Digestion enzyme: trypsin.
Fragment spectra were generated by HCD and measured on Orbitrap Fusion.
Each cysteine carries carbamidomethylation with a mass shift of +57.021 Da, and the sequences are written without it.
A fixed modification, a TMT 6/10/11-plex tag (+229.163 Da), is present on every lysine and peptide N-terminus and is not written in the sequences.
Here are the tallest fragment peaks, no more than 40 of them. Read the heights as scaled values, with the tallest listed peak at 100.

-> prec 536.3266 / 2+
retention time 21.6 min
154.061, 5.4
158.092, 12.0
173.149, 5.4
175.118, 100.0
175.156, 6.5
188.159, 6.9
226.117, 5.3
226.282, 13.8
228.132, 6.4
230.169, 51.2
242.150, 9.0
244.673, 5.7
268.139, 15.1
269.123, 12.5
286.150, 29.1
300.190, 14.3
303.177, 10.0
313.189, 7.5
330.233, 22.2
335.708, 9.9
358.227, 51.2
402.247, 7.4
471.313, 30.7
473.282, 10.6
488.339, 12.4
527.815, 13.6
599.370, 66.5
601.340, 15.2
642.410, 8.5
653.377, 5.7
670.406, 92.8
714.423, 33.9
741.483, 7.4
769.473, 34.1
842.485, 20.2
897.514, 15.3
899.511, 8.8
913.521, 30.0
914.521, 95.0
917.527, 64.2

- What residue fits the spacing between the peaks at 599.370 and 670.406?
  Delta = 71.036; match: alanine (A) (residue mass 71.037).

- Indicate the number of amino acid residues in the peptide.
  It has 7 residues.

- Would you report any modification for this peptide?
  No.

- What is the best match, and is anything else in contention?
    QLQAVQR (confidence 0.99)

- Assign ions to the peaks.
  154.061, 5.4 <?>
158.092, 12.0 <y1-NH3+>
173.149, 5.4 <?>
175.118, 100.0 <y1+>
175.156, 6.5 <?>
188.159, 6.9 <?>
226.117, 5.3 <?>
226.282, 13.8 <?>
228.132, 6.4 <internal-VQ>
230.169, 51.2 <intact tag>
242.150, 9.0 <internal-LQ>
244.673, 5.7 <?>
268.139, 15.1 <?>
269.123, 12.5 <?>
286.150, 29.1 <y2-NH3+>
300.190, 14.3 <?>
303.177, 10.0 <y2+>
313.189, 7.5 <internal-LQA>
330.233, 22.2 <a1+>
335.708, 9.9 <?>
358.227, 51.2 <b1+>
402.247, 7.4 <y3+>
471.313, 30.7 <b2+>
473.282, 10.6 <y4+>
488.339, 12.4 <?>
527.815, 13.6 <precursor-NH3++>
599.370, 66.5 <b3+>
601.340, 15.2 <y5+>
642.410, 8.5 <a4+>
653.377, 5.7 <b4-NH3+>
670.406, 92.8 <b4+>
714.423, 33.9 <y6+>
741.483, 7.4 <a5+>
769.473, 34.1 <b5+>
842.485, 20.2 <?>
897.514, 15.3 <?>
899.511, 8.8 <?>
913.521, 30.0 <?>
914.521, 95.0 <?>
917.527, 64.2 <?>